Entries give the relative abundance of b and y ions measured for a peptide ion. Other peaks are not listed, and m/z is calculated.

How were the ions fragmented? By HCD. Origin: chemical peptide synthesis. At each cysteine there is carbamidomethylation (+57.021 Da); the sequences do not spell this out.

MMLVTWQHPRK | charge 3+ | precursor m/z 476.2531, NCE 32
peak 147.11 / 52 y(1); peak 263.09 / 22 b(2); peak 400.27 / 51 y(3); peak 476.76 / 100 y(7)^2;
peak 526.29 / 46 y(8)^2; peak 537.33 / 45 y(4); peak 582.84 / 35 y(9)^2; peak 648.36 / 29 y(10)^2;
peak 665.38 / 39 y(5); peak 762.37 / 11 b(6); peak 851.46 / 28 y(6); peak 952.51 / 48 y(7);
peak 1051.58 / 14 y(8)

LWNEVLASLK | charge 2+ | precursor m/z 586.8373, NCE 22
peak 147.11 / 8 y(1); peak 260.20 / 6 y(2); peak 300.17 / 69 b(2); peak 347.23 / 12 y(3);
peak 414.21 / 8 b(3); peak 418.27 / 14 y(4); peak 530.30 / 12 y(9)^2; peak 630.42 / 15 y(6);
peak 642.32 / 7 b(5); peak 755.41 / 4 b(6); peak 759.46 / 16 y(7); peak 826.45 / 3 b(7);
peak 873.50 / 100 y(8); peak 1059.58 / 15 y(9)

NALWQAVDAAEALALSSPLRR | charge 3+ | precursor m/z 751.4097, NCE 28
peak 175.12 / 3 y(1); peak 186.09 / 21 b(2); peak 299.17 / 51 b(3); peak 485.25 / 10 b(4);
peak 613.31 / 3 b(5); peak 642.38 / 3 y(12)^2; peak 677.89 / 9 y(13)^2; peak 684.35 / 5 b(6);
peak 735.41 / 12 y(14)^2; peak 784.94 / 24 y(15)^2; peak 820.46 / 56 y(16)^2; peak 884.49 / 74 y(17)^2;
peak 977.53 / 100 y(18)^2; peak 1034.07 / 22 y(19)^2

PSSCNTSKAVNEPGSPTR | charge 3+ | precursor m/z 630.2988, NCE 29
peak 175.12 / 4 y(1); peak 185.09 / 15 b(2); peak 272.12 / 4 b(3); peak 307.67 / 31 y(6)^2;
peak 373.22 / 6 y(3); peak 429.21 / 2 y(8)^2; peak 432.15 / 3 b(4); peak 467.21 / 19 b(9)^2;
peak 516.74 / 12 b(10)^2; peak 517.27 / 11 y(5); peak 546.20 / 4 b(5); peak 573.76 / 7 b(11)^2;
peak 578.31 / 2 y(11)^2; peak 614.33 / 100 y(6); peak 621.83 / 5 y(12)^2; peak 638.29 / 24 b(12)^2;
peak 647.25 / 5 b(6); peak 672.35 / 5 y(13)^2; peak 686.81 / 2 b(13)^2; peak 729.37 / 11 y(14)^2;
peak 734.28 / 5 b(7); peak 743.37 / 13 y(7); peak 809.39 / 8 y(15)^2; peak 852.90 / 41 y(16)^2;
peak 857.41 / 30 y(8); peak 862.37 / 5 b(8); peak 896.42 / 41 y(17)^2; peak 933.41 / 5 b(9);
peak 956.48 / 9 y(9); peak 1027.52 / 7 y(10); peak 1032.48 / 6 b(10); peak 1275.56 / 5 b(12)

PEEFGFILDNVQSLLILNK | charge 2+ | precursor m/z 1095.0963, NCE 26
peak 147.11 / 9 y(1); peak 227.10 / 11 b(2); peak 261.16 / 48 y(2); peak 356.15 / 51 b(3);
peak 374.24 / 100 y(3); peak 487.32 / 46 y(4); peak 503.21 / 30 b(4); peak 560.24 / 11 b(5);
peak 600.41 / 29 y(5); peak 707.30 / 50 b(6); peak 800.52 / 15 y(7); peak 820.39 / 62 b(7);
peak 928.58 / 14 y(8); peak 933.47 / 37 b(8); peak 1027.65 / 10 y(9); peak 1048.50 / 14 b(9);
peak 1141.69 / 41 y(10); peak 1256.72 / 57 y(11); peak 1369.80 / 78 y(12); peak 1482.89 / 15 y(13)

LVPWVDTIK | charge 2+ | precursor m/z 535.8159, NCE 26
peak 147.11 / 1 y(1); peak 213.16 / 9 b(2); peak 260.20 / 1 y(2); peak 361.24 / 1 y(3);
peak 429.74 / 100 y(7)^2; peak 476.27 / 1 y(4); peak 479.27 / 1 y(8)^2; peak 575.34 / 4 y(5);
peak 761.42 / 4 y(6); peak 858.47 / 27 y(7)

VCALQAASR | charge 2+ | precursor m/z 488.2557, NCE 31
peak 175.12 / 8 y(1); peak 260.11 / 38 b(2); peak 262.15 / 5 y(2); peak 331.14 / 27 b(3);
peak 333.19 / 7 y(3); peak 404.23 / 24 y(4); peak 438.72 / 21 y(8)^2; peak 444.23 / 4 b(4);
peak 532.28 / 40 y(5); peak 572.29 / 2 b(5); peak 645.37 / 41 y(6); peak 716.40 / 100 y(7);
peak 876.44 / 22 y(8)

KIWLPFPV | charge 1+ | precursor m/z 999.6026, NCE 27
peak 215.14 / 69 y(2); peak 459.26 / 43 y(4); peak 541.35 / 100 b(4); peak 572.34 / 8 y(5);
peak 758.42 / 10 y(6); peak 785.47 / 54 b(6)

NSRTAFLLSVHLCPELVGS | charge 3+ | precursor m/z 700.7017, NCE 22
peak 106.05 / 4 y(1); peak 163.07 / 16 y(2); peak 262.14 / 6 y(3); peak 452.26 / 2 b(8)^2;
peak 601.32 / 4 y(6); peak 670.38 / 3 b(12)^2; peak 750.39 / 36 b(13)^2; peak 790.42 / 3 b(7);
peak 863.44 / 66 b(15)^2; peak 874.43 / 2 y(8); peak 919.98 / 100 b(16)^2; peak 969.52 / 42 b(17)^2;
peak 993.53 / 1 y(18)^2; peak 998.03 / 4 b(18)^2; peak 1089.61 / 4 b(10)